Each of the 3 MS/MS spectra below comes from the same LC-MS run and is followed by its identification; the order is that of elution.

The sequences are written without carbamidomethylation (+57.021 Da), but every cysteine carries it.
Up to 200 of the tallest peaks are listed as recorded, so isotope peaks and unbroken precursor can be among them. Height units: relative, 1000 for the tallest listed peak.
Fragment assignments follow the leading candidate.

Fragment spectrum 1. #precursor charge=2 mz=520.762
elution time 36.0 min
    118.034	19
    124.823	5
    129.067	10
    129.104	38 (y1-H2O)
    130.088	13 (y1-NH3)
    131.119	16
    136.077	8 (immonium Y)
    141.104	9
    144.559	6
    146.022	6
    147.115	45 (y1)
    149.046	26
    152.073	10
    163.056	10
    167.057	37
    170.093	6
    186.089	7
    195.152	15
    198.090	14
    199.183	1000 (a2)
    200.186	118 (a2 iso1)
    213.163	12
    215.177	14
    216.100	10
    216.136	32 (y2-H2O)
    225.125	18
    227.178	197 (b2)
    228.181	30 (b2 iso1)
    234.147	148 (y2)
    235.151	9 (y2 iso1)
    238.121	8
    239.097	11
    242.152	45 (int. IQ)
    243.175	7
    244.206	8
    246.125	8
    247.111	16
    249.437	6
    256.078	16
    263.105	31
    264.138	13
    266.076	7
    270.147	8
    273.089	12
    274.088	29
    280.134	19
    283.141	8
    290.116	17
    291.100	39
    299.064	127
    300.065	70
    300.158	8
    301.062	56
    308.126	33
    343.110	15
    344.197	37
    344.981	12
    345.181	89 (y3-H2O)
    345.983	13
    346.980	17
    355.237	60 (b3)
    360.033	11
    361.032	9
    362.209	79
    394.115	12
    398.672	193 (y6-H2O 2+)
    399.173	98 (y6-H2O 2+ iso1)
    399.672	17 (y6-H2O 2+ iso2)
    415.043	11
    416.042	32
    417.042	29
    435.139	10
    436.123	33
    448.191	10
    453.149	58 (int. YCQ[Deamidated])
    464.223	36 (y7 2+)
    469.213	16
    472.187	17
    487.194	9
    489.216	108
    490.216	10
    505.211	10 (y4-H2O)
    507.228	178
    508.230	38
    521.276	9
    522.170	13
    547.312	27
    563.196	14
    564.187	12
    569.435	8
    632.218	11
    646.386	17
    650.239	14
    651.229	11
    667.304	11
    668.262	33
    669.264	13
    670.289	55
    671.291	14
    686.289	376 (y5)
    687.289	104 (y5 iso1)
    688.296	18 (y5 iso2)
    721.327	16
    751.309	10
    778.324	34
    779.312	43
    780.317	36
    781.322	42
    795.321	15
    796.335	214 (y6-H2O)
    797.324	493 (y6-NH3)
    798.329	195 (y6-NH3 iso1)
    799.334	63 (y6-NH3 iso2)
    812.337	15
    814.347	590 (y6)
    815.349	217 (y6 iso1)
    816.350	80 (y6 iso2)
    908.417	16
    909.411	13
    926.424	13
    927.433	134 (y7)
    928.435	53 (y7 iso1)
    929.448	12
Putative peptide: LIQYCQ[Deamidated]SK
Reliability: 98%
Runners-up: none

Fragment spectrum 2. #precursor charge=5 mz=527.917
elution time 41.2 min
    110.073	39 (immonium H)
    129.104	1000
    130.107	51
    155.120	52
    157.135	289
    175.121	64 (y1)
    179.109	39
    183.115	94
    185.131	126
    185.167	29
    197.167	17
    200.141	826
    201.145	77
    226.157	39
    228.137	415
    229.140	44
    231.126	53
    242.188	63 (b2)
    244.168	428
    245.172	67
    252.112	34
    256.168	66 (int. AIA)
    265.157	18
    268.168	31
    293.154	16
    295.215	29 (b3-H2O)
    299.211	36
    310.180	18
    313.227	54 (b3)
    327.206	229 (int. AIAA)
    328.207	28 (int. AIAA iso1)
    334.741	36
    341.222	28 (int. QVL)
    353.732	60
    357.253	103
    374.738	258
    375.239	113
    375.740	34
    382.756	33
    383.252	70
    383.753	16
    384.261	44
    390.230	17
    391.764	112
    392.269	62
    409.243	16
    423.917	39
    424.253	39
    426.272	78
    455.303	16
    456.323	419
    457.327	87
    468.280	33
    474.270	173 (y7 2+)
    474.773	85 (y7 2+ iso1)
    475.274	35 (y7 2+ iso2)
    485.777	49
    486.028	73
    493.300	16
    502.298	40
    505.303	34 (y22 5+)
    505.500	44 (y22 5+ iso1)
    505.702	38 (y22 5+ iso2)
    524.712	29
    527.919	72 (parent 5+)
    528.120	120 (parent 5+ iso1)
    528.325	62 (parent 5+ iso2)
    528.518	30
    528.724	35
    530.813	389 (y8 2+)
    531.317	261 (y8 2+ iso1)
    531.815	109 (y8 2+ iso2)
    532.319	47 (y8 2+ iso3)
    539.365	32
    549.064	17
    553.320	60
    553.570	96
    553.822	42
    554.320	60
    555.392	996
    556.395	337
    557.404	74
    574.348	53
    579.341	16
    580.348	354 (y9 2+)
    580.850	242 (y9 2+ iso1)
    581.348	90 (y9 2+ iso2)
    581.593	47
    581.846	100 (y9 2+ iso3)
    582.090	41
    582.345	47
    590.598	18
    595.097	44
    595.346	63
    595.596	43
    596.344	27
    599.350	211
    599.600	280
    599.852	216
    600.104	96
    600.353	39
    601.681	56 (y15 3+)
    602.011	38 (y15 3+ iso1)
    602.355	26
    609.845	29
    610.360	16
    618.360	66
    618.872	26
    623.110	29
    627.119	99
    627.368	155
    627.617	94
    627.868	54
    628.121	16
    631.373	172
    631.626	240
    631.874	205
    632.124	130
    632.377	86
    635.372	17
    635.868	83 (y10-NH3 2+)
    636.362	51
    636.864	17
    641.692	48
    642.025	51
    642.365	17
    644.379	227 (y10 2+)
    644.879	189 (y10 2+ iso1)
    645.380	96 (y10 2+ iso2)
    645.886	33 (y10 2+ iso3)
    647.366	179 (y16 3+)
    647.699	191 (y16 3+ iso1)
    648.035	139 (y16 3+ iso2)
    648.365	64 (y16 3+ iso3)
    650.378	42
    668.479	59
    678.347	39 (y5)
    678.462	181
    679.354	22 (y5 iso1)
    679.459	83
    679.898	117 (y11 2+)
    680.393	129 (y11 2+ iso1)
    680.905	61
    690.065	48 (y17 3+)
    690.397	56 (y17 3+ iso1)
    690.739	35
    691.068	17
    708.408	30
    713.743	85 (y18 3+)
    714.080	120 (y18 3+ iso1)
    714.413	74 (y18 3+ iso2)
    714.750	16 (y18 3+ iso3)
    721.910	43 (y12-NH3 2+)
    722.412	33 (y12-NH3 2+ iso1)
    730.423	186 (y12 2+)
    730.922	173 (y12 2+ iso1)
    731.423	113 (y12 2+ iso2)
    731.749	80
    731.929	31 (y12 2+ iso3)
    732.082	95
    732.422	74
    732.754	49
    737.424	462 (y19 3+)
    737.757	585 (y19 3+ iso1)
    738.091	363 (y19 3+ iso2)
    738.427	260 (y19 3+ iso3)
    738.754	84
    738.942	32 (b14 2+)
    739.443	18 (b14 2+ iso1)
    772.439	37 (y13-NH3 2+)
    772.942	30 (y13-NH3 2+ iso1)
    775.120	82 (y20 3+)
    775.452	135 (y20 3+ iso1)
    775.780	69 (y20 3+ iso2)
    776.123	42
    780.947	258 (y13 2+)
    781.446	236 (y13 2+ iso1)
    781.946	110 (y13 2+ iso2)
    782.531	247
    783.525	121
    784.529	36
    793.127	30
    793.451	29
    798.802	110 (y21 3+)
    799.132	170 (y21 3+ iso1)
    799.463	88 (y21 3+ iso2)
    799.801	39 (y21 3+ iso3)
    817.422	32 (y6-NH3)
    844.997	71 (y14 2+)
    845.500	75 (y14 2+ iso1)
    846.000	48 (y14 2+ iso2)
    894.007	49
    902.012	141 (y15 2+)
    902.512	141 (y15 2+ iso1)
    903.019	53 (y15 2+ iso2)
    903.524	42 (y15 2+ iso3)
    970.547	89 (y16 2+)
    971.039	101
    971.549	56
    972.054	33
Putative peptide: IKAIAAKHNKTTAQVLIRFPMQR
Reliability: 99%
Runners-up: none

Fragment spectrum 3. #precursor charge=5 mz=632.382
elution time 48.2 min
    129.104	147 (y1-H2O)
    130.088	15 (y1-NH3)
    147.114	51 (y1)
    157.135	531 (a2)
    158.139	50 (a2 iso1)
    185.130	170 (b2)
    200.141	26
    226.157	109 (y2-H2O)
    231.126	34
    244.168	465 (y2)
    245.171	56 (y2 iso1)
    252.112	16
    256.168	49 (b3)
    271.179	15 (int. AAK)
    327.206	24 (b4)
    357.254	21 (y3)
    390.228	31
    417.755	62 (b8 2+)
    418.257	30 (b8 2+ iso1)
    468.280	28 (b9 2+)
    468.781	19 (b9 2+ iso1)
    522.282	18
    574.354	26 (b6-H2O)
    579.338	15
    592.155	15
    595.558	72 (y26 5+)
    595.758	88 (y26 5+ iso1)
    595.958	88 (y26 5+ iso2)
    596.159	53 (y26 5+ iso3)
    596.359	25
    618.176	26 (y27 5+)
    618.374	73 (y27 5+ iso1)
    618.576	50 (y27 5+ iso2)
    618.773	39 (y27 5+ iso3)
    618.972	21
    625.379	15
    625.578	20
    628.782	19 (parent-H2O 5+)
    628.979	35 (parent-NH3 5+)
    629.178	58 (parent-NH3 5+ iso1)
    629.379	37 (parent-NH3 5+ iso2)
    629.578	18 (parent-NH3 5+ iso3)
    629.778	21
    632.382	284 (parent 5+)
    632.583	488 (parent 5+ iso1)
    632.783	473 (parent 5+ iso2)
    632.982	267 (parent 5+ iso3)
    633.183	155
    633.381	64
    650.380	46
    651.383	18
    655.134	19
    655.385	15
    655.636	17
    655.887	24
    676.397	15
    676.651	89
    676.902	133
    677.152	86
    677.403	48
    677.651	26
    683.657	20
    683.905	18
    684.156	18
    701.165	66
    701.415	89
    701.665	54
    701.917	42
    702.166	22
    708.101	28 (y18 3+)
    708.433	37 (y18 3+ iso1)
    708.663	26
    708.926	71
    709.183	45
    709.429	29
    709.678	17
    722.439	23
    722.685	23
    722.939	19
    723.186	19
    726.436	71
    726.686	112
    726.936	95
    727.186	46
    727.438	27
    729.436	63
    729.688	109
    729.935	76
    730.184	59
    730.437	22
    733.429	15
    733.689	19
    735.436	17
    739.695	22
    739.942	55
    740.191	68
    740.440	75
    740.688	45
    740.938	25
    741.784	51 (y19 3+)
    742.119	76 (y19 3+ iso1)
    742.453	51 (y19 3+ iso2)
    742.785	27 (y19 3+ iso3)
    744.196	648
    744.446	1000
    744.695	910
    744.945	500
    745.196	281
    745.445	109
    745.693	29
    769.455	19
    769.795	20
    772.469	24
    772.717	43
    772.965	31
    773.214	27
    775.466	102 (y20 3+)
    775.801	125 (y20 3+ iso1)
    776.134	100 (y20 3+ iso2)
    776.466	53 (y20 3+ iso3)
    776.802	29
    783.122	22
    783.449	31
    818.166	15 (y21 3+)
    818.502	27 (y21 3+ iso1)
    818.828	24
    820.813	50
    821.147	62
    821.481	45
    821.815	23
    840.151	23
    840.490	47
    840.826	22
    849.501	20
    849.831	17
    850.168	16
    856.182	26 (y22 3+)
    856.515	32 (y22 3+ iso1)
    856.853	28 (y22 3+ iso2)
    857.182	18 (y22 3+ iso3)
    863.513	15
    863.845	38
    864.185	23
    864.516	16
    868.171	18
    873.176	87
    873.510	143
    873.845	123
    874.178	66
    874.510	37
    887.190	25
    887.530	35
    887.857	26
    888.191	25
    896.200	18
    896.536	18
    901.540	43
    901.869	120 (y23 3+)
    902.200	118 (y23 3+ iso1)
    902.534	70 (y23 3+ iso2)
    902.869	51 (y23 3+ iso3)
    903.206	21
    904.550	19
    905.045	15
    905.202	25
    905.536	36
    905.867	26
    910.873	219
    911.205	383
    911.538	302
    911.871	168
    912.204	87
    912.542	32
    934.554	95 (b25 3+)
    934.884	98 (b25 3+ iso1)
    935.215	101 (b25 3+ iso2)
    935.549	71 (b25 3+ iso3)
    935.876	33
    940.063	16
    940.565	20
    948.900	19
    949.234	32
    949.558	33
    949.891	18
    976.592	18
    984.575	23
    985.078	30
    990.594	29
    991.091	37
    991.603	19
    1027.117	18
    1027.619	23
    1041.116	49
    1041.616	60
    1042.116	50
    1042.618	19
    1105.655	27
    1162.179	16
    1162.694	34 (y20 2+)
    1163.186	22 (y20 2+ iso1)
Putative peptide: AIAAKHNKTTAQVLIRFPMQRNLVVIPK
Reliability: 90%
Runners-up: none

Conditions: The specimen is from Homo sapiens. enzyme=trypsin. Frag. method: HCD.